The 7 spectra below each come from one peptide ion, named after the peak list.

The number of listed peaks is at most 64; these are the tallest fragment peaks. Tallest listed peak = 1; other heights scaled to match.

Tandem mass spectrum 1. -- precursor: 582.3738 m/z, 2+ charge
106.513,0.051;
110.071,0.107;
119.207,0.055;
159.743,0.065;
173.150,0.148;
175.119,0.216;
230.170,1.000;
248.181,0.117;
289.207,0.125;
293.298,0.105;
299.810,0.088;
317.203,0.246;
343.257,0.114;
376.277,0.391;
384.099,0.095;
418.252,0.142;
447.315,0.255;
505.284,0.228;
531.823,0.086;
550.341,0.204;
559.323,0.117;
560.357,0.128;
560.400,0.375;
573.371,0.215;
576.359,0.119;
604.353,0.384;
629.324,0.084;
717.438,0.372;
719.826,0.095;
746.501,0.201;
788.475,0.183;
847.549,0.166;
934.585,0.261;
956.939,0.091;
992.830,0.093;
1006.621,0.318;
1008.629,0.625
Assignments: 376.277 = y1 +K[TMT6plex], 447.315 = y2 +A, 560.400 = y3 +L, 746.501 = y5 +SV, 847.549 = y6 +T, 317.203 = b1 +[TMT6plex]-S, 418.252 = b2 +T, 505.284 = b3 +S, 604.353 = b4 +V, 717.438 = b5 +L, 788.475 = b6 +A, 289.207 = a1, 576.359 = a4, 573.371 = prec-H2O^2+, 230.170 = intact tag
Hits: {"[TMT6plex]-STSVLAK[TMT6plex]": "99%"}
Modified residues: a TMT 6/10/11-plex tag on the N-terminus and a TMT 6/10/11-plex tag on K7; Mass error: +0.3 ppm; From protein: SMCR8-C9orf72 complex subunit (SMCR8, A0A8C0R9I0); Position in protein: 479-485; Protein's organism: Canis lupus; Residues the ladder does not order: none

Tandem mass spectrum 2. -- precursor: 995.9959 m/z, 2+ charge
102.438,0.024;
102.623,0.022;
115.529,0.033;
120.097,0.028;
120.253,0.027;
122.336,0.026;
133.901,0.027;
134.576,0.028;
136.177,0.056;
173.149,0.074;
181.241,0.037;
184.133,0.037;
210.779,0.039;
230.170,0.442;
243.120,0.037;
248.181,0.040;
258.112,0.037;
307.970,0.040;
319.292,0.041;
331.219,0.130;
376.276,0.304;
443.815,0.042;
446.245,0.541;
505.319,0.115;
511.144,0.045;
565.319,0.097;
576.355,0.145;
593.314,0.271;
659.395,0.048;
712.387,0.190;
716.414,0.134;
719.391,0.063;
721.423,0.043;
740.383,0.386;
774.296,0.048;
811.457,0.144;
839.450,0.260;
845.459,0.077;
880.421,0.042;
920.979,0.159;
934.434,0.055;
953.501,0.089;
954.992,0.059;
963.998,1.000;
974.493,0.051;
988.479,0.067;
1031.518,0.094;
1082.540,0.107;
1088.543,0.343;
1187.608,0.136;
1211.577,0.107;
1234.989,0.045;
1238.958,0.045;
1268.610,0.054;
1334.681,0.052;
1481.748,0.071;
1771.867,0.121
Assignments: 376.276 = y1 +K[TMT6plex], 505.319 = y2 +E, 576.355 = y3 +A, 331.219 = b1 +[TMT6plex]-T, 446.245 = b2 +D, 593.314 = b3 +F, 740.383 = b4 +F, 839.450 = b5 +V, 953.501 = b7 +GG, 1082.540 = b8 +E, 1211.577 = b9 +E, 1268.610 = b10 +G, 659.395 = y4-CH4SO, 716.414 = y5-CH4SO, 845.459 = y6-CH4SO, 1031.518 = y8-CH4SO, 1088.543 = y9-CH4SO, 1187.608 = y10-CH4SO, 1334.681 = y11-CH4SO, 1481.748 = y12-CH4SO, 565.319 = a3, 712.387 = a4, 811.457 = a5, 963.998 = prec-CH4SO^2+, 230.170 = intact tag
Hits: {"[TMT6plex]-TDFFVGGEEGM[Oxidation]AEK[TMT6plex]": "99%"}
Modified residues: a TMT 6/10/11-plex tag on the N-terminus, oxidation on M11 and a TMT 6/10/11-plex tag on K14; Mass error: +0.7 ppm; From protein: Nuclear migration protein nudC (NUDC, A0A8C0PXV1); Position in protein: 40-53; Protein's organism: Canis lupus; Residues the ladder does not order: none

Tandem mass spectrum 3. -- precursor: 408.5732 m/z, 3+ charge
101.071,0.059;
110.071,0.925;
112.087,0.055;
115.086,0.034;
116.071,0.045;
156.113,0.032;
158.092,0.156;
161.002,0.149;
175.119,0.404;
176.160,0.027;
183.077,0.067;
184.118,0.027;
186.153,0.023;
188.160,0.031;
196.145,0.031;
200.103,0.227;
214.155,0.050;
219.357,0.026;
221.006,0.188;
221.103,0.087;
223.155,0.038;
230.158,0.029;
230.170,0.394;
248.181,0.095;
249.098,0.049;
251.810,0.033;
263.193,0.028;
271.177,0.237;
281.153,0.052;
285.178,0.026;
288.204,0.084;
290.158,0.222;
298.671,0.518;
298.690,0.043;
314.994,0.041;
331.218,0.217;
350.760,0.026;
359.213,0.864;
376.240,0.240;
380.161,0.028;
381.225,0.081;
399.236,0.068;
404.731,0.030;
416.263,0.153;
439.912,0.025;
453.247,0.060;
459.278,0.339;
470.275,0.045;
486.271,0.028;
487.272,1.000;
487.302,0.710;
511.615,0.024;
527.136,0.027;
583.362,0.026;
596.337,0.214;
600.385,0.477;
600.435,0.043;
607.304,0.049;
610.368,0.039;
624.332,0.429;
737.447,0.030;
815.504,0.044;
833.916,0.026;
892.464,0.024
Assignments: 175.119 = y1 +R, 288.204 = y2 +L, 416.263 = y3 +Q, 487.302 = y4 +A, 600.385 = y5 +L, 737.447 = y6 +H, 359.213 = b1 +[TMT6plex]-E, 487.272 = b2 +Q, 624.332 = b3 +H, 404.731 = b5^2+ +LA, 158.092 = y1-NH3, 271.177 = y2-NH3, 399.236 = y3-NH3, 470.275 = y4-NH3, 583.362 = y5-NH3, 607.304 = b3-NH3, 331.218 = a1, 459.278 = a2, 596.337 = a3, 200.103 = internal-AQ, 101.071 = imm. Q, 110.071 = imm. H, 112.087 = imm. R-NH3, 230.170 = intact tag
Hits: {"[TMT6plex]-EQHLAQLR": "99%"}
Modified residues: a TMT 6/10/11-plex tag on the N-terminus; Mass error: -0.6 ppm; Residues the ladder does not order: none

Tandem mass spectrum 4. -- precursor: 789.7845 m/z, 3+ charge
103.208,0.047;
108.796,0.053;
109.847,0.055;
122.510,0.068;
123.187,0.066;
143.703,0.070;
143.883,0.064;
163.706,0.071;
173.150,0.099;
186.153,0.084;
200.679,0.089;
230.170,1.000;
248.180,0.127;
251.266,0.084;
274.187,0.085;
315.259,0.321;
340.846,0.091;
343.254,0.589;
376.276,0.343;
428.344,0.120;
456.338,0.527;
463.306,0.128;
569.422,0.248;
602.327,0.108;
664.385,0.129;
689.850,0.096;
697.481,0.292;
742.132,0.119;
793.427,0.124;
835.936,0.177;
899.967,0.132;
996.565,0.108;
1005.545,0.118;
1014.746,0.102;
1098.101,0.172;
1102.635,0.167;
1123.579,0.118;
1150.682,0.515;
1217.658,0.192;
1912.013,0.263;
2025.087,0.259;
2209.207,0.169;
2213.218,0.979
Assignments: 376.276 = y1 +K[TMT6plex], 463.306 = y2 +S, 664.385 = y4 +NS, 793.427 = y5 +E, 1150.682 = y6 +K[TMT6plex], 835.936 = y10^2+, 899.967 = y11^2+ +Q, 1912.013 = y12 +L, 2025.087 = y13 +L, 343.254 = b1 +[TMT6plex]-L, 456.338 = b2 +L, 569.422 = b3 +L, 697.481 = b4 +Q, 1102.635 = b7 +FEE, 1217.658 = b8 +D, 315.259 = a1, 428.344 = a2, 230.170 = intact tag
Hits: {"[TMT6plex]-LLLQFEEDK[TMT6plex]ENSSK[TMT6plex]": "99%"}
Modified residues: a TMT 6/10/11-plex tag on the N-terminus, a TMT 6/10/11-plex tag on K9 and a TMT 6/10/11-plex tag on K14; Mass error: +0.6 ppm; From protein: Kinesin-like protein KIF15 (KIF15, A0A8C0T7E2); Position in protein: 951-964; Protein's organism: Canis lupus; Residues the ladder does not order: F5-E7, N11-S12

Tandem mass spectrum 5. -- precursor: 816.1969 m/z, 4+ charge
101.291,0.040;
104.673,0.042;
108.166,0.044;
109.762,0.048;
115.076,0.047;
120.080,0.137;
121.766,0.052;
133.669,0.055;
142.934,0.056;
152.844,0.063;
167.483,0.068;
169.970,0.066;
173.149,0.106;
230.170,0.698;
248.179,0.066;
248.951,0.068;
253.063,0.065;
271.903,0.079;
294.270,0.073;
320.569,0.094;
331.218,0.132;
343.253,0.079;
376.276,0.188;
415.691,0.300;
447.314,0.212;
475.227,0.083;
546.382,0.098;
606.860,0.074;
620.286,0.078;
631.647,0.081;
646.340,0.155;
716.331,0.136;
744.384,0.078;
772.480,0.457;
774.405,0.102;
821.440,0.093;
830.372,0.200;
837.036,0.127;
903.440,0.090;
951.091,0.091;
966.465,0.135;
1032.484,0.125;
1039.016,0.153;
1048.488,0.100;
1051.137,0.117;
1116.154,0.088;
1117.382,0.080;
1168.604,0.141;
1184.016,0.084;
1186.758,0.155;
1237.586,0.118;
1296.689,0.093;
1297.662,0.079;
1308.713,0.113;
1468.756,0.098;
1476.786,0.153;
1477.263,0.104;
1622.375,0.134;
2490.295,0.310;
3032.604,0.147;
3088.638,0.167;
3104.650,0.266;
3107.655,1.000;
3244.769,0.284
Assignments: 376.276 = y1 +K[TMT6plex], 447.314 = y2 +A, 546.382 = y3 +V, 772.480 = y5 +PE, 1186.758 = y7 +GK[TMT6plex], 837.036 = y9^2+ +K[TMT6plex]E, 951.091 = y11^2+ +EV, 1051.137 = y13^2+ +AE, 1308.713 = y17^2+, 331.218 = b1 +[TMT6plex]-T, 646.340 = b3 +WE, 774.405 = b4 +Q, 903.440 = b5 +E, 1032.484 = b6 +E, 2490.295 = b15, 230.170 = intact tag
Hits: {"[TMT6plex]-TWEQEEEAEEVK[TMT6plex]EGK[TMT6plex]PEVAK[TMT6plex]": "99%"}
Modified residues: a TMT 6/10/11-plex tag on the N-terminus, a TMT 6/10/11-plex tag on K12, a TMT 6/10/11-plex tag on K15 and a TMT 6/10/11-plex tag on K20; Mass error: -0.1 ppm; Residues the ladder does not order: W2-E3, A8-E9, E10-V11, K12-E13, G14-K15, P16-E17

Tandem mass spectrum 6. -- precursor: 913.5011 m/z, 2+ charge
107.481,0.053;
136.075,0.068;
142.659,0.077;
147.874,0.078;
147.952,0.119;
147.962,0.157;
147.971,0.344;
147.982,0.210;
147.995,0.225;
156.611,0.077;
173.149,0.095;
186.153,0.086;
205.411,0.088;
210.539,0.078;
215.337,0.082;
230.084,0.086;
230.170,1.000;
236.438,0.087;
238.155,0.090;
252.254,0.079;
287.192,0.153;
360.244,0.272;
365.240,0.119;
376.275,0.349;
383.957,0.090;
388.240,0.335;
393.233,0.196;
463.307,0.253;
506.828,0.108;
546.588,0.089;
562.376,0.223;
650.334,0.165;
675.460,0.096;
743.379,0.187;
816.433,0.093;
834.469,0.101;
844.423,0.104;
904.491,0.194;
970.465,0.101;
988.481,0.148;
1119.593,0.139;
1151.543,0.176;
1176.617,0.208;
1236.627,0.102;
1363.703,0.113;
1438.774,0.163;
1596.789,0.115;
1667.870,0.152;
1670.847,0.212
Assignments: 376.275 = y1 +K[TMT6plex], 463.307 = y2 +S, 562.376 = y3 +V, 675.460 = y4 +L, 1438.774 = y11, 287.192 = b1 +[TMT6plex]-G, 388.240 = b2 +T, 743.379 = b5 +PEE, 844.423 = b6 +T, 988.481 = b8 +GS, 1151.543 = b9 +Y, 1363.703 = b11 +LV, 970.465 = b8-H2O, 360.244 = a2, 816.433 = a6, 904.491 = prec-H2O^2+, 136.075 = imm. Y, 230.170 = intact tag
Hits: {"[TMT6plex]-GTPEETGSYLVSK[TMT6plex]": "99%"}
Modified residues: a TMT 6/10/11-plex tag on the N-terminus and a TMT 6/10/11-plex tag on K13; Mass error: +0.1 ppm; Residues the ladder does not order: P3-E5, G7-S8

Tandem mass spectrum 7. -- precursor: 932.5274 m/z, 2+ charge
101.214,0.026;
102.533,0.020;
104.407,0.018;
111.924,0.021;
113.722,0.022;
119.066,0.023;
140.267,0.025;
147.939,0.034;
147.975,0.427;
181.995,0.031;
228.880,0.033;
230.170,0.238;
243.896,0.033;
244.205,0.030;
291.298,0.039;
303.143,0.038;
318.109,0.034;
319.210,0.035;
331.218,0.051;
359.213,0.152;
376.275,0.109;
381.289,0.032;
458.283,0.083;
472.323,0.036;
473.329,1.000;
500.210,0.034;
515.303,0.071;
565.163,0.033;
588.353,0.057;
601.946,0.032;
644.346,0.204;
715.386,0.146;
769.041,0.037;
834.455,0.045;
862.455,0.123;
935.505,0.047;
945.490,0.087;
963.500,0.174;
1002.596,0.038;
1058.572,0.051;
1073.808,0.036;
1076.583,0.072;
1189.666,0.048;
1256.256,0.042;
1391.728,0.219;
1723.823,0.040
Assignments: 376.275 = y1 +K[TMT6plex], 473.329 = y2 +P, 588.353 = y3 +D, 1002.596 = y7, 359.213 = b1 +[TMT6plex]-E, 458.283 = b2 +V, 515.303 = b3 +G, 644.346 = b4 +E, 715.386 = b5 +A, 862.455 = b6 +F, 963.500 = b7 +T, 1076.583 = b8 +I, 1189.666 = b9 +L, 1391.728 = b11 +SD, 945.490 = b7-H2O, 1058.572 = b8-H2O, 331.218 = a1, 834.455 = a6, 935.505 = a7, 230.170 = intact tag
Hits: {"[TMT6plex]-EVGEAFTILSDPK[TMT6plex]": "99%"}
Modified residues: a TMT 6/10/11-plex tag on the N-terminus and a TMT 6/10/11-plex tag on K13; Mass error: +0.4 ppm; From protein: DnaJ homolog subfamily C member 7 (DNAJC7, A0A8C0S205); Position in protein: 430-442; Protein's organism: Canis lupus; Residues the ladder does not order: none

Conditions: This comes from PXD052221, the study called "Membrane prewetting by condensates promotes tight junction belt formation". Derived from Canis lupus familiaris. APEX2 biotin-phenol labelling, SP3 digestion with trypsin, TMT10plex labelling, high-pH fractionation into 6 fractions, nanoLC on Orbitrap Fusion Lumos, data-dependent acquisition. Proteins were proteolysed with trypsin. Instrument used: Orbitrap Fusion Lumos.